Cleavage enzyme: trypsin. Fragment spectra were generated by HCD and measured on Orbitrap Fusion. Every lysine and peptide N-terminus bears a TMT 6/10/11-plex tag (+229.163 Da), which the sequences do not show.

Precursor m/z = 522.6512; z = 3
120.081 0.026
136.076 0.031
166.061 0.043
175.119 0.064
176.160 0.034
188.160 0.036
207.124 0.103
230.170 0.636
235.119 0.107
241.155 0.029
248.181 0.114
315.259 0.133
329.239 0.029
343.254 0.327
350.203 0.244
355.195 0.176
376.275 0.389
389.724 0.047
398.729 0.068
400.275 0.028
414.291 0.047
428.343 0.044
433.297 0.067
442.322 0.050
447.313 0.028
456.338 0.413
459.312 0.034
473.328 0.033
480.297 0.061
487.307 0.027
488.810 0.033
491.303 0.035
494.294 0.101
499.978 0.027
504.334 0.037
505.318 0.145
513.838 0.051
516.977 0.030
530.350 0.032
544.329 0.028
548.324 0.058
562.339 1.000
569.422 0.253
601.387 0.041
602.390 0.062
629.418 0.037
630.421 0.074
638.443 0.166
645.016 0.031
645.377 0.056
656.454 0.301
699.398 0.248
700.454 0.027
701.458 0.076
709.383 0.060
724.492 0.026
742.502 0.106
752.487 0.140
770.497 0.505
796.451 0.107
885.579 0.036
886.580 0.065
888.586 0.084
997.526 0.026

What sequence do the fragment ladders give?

The precursor ion (m/z 522.6512, charge 3+) has a neutral mass of 1564.932 Da.

y ions, from the C-terminus, starting at water plus a proton (19.018):
y1 376.275: +357.257 = K(+229.16)
y2 505.318: +129.043 = E
y3 562.339: +57.021 = G
y4 699.398: +137.059 = H
y5 796.451: +97.053 = P
y7 997.526: +201.075 = a gap that may be N + S (this step gives no order)
Step from the final y ion to the whole peptide (MH+): 568.41 = a gap (residues unknown)

b ladder, starting at 1.007 for a proton, read from the N-terminus:
b1 343.254: +342.247 = L/I with the terminal +229.16
b2 456.338: +113.084 = L/I
b3 569.422: +113.084 = L/I
b4 656.454: +87.032 = S
b5 770.497: +114.043 = N

The peptide LIISNPHGEK is the match, with a theoretical mass of 1564.934 Da. These steps cannot tell L from I.

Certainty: 0.99
Interpreted peaks: 562.339 y3 | 230.170 intact tag | 770.497 b5 | 456.338 b2 | 376.275 y1 | 343.254 b1 | 656.454 b4 | 569.422 b3 | 699.398 y4 | 350.203 y4 2+ | 638.443 b4-H2O | 505.318 y2 | 752.487 b5-H2O | 315.259 a1 | 796.451 y5 | 235.119 int PH | 742.502 a5 | 207.124 int PH-CO | 494.294 b7-NH3 2+ | 398.729 y5 2+ | 389.724 y5-H2O 2+ | 428.343 a2 | 516.977 precursor-NH3 3+ | 544.329 y3-H2O | 487.307 y2-H2O | 997.526 y7